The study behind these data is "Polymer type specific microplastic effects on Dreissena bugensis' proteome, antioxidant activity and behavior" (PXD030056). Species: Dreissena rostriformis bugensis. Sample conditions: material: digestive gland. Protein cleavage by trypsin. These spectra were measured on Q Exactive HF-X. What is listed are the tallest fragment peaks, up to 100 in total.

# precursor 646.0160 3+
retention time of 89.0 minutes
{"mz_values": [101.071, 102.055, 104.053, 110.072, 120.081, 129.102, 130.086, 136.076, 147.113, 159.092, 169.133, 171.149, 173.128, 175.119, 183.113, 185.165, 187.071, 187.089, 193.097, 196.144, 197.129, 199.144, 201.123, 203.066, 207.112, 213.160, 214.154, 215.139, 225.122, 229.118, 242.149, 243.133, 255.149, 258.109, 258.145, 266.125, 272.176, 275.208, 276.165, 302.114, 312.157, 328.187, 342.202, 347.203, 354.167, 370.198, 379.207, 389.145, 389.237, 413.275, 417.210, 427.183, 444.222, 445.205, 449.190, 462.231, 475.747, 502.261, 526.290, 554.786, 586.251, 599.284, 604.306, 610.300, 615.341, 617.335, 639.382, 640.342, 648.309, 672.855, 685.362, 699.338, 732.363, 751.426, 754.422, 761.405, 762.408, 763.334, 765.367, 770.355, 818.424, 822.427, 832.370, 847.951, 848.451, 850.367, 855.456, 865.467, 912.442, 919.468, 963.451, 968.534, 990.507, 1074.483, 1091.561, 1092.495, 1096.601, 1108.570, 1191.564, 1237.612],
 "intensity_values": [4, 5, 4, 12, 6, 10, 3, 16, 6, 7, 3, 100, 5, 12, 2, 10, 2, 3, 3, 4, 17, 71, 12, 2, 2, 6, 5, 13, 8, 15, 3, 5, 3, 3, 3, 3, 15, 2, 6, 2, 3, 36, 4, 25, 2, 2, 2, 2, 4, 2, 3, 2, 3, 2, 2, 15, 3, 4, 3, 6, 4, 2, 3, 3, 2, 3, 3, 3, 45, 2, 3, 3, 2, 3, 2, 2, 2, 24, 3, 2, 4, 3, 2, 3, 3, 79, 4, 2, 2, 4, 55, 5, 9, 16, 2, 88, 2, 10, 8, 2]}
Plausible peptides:
  QLGYLQHQLTDLHLEK: 90%
PTMs: none
Molecular formula: C87H138N24O26
Theoretical neutral mass: 1935.0214 Da
Error: +2.5 ppm
Matched intensity: 15%
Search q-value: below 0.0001
Measured neutral mass: 1935.026 Da
Order not fixed by the main ion series: Q1-L2, G3-Y4, L5-Q6, L14-E15
Fragment assignments:
101.071	a(1)
102.055	Imm-E
110.072	Imm-H
129.102	y(1)-H2O
130.086	y(1)-NH3
136.076	Imm-Y
147.113	y(1)
214.154	a(2)
225.122	b(2)-NH3
242.149	b(2)
258.145	y(2)-H2O
389.237	y(3)
444.222	b(4)-H2O
445.205	b(4)-NH3
462.231	b(4)
475.747	b(8)-H2O 2+
526.290	y(4)
617.335	y(10) 2+
639.382	y(5)
640.342	precursor-NH3 3+
672.855	y(11)-NH3 2+
685.362	b(6)-H2O
754.422	y(6)
822.427	b(7)-H2O
847.951	y(14) 2+
848.451	y(14) 2+ isotope
855.456	y(7)
968.534	y(8)
1096.601	y(9)